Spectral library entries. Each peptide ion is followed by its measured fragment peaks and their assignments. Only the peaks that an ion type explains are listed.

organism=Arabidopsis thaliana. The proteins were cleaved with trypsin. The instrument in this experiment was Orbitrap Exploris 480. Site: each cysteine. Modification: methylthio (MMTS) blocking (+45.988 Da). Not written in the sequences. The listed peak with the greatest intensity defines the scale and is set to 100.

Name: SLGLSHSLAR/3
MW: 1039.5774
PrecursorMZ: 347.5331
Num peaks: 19
110.071 28 H immonium
143.118 39 internal LG-CO
171.113 10 internal LG
173.128 100 a_2
175.118 12 y_1
201.123 11 b_2
225.098 17 internal SH
229.129 3 y_2-NH3
246.156 4 y_2
258.146 2 b_3
312.131 2 internal SHS
359.240 8 y_3
411.734 4 y_8-H2O 2+
446.273 49 y_4
565.323 8 y_5-H2O
583.331 48 y_5
652.353 17 y_6-H2O
670.362 58 y_6
840.469 18 y_8
Confidence: almost certain

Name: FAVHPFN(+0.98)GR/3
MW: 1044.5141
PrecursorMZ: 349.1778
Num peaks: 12
110.072 41 H immonium
120.081 100 F immonium
175.119 5 y_1
191.118 22 a_2
232.139 22 y_2
237.135 7 internal VH
296.149 4 y_5 2+
308.172 8 internal AVH
347.167 12 y_3
494.235 11 y_4
591.289 38 y_5
728.347 9 y_6
Confidence: almost certain

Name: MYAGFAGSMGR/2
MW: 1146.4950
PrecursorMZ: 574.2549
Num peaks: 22
104.053 19 M immonium
120.081 11 F immonium
136.076 17 Y immonium
207.113 4 internal YA-CO
219.114 1 internal FA
235.108 4 internal YA
267.116 74 a_2
276.134 4 internal AGF
292.130 4 internal YAG
295.111 21 b_2
363.179 2 y_3
366.148 6 b_3
450.215 3 y_4
490.208 2 y_5-NH3
507.235 22 y_5
561.247 2 y_6-NH3
578.272 34 y_6
725.341 16 y_7
765.343 1 y_8-NH3
782.362 56 y_8
853.399 100 y_9
1016.462 20 y_10
Confidence: almost certain

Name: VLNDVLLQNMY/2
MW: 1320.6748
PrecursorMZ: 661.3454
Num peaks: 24
101.071 22 Q immonium
104.053 100 M immonium
136.075 54 Y immonium
182.081 55 y_1
185.165 67 a_2
213.160 53 b_2
218.096 38 internal NM-CO
230.077 18 internal ND
246.092 24 internal NM
313.124 24 y_2
329.146 47 internal NDV
343.162 27 internal LND
414.236 12 a_4
425.202 28 b_4-NH3
442.233 92 b_4
487.236 10 internal LQNM
513.303 16 a_5
524.273 14 b_5-NH3
541.298 46 b_5
637.353 21 b_6-NH3
654.383 57 b_6
767.467 15 b_7
895.522 13 b_8
1009.567 11 b_9
Confidence: almost certain

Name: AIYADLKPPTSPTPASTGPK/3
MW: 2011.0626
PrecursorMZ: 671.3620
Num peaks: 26
129.102 22 y_1-H2O
136.076 30 Y immonium
157.133 33 a_2
207.113 6 internal YA-CO
235.108 4 internal YA
244.167 2 y_2
301.188 2 y_3
348.192 4 b_3
350.135 17 internal YAD
383.193 1 internal PPTS
402.236 2 y_4
463.219 3 internal IYAD
489.267 2 y_5
581.294 2 internal PPTSPT
657.358 25 y_7
758.406 4 y_8
855.459 11 y_9
942.490 5 y_10
1043.535 3 y_11
1140.591 11 y_12
1219.635 5 y_13-H2O
1237.643 100 y_13
1365.737 5 y_14
1593.853 2 y_16
1664.897 3 y_17
1827.952 3 y_18
Confidence: almost certain